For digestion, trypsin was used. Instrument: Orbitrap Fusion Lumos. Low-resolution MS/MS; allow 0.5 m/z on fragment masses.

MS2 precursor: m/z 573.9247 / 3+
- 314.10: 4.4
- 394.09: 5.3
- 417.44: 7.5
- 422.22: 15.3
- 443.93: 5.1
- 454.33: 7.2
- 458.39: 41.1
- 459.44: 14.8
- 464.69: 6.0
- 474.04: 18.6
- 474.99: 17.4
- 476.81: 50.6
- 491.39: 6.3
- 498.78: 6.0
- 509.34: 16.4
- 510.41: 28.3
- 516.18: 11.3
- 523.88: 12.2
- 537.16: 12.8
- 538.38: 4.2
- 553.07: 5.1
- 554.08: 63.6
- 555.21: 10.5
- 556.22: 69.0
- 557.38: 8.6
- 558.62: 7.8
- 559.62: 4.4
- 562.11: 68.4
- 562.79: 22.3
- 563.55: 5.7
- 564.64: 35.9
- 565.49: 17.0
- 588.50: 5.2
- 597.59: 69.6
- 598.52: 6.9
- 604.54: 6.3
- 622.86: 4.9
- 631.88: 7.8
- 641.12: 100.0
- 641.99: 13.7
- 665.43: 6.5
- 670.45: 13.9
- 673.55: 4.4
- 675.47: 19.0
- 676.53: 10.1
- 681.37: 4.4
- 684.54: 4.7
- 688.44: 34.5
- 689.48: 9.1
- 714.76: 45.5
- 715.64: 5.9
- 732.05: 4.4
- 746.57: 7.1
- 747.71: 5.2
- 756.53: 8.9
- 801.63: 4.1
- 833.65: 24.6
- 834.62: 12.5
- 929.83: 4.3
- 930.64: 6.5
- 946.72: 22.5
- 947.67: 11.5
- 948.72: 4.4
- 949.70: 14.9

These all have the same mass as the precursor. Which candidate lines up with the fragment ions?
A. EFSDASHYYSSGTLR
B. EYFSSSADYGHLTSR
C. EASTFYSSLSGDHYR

(B)

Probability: 99%
Peaks accounted for: 417.44 [y7^2+] | 422.22 [b3-H2O] | 476.81 [y13^3+] | 509.34 [b4-H2O] | 510.41 [y9^2+] | 554.08 [y10^2+ or b10^2+] | 597.59 [y11^2+] | 622.86 [b11^2+] | 641.12 [y12^2+] | 670.45 [y6] | 714.76 [y13^2+]